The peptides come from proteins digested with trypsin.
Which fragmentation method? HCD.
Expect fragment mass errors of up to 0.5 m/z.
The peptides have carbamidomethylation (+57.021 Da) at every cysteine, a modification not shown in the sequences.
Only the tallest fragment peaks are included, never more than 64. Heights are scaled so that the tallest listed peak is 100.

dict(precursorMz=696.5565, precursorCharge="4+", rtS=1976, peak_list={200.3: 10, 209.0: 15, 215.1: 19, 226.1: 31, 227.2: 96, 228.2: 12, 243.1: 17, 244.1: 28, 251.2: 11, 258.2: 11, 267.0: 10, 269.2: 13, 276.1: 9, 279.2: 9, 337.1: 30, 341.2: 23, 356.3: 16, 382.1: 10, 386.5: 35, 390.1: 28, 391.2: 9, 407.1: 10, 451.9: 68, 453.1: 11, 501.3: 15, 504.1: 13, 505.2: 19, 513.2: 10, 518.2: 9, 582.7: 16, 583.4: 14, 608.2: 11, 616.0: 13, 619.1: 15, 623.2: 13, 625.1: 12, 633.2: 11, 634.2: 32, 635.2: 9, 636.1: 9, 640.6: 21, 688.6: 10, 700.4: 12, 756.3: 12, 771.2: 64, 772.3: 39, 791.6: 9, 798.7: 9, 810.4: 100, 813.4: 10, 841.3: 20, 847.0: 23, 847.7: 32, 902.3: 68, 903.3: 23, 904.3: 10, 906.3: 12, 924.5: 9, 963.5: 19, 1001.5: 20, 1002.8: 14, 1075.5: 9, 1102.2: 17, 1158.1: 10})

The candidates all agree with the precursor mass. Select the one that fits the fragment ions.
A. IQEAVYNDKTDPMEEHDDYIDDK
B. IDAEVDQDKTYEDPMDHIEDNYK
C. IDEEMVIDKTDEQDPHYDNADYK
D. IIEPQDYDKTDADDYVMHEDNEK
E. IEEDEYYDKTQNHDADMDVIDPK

D.

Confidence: 0.99
Identified fragments:
- b2, 227.2
- y2, 276.1
- b3, 356.3
- y3, 390.1
- y3 isotope, 391.2
- y7++, 451.9
- y8++, 501.3
- y4, 505.2
- y9++, 582.7
- y5, 634.2
- y5 isotope, 635.2
- y6, 771.2
- y6 isotope, 772.3
- b14++, 810.4
- y14++ or b7-H2O, 841.3
- y7, 902.3
- y7 isotope, 903.3
- y8, 1001.5
- b18++, 1075.5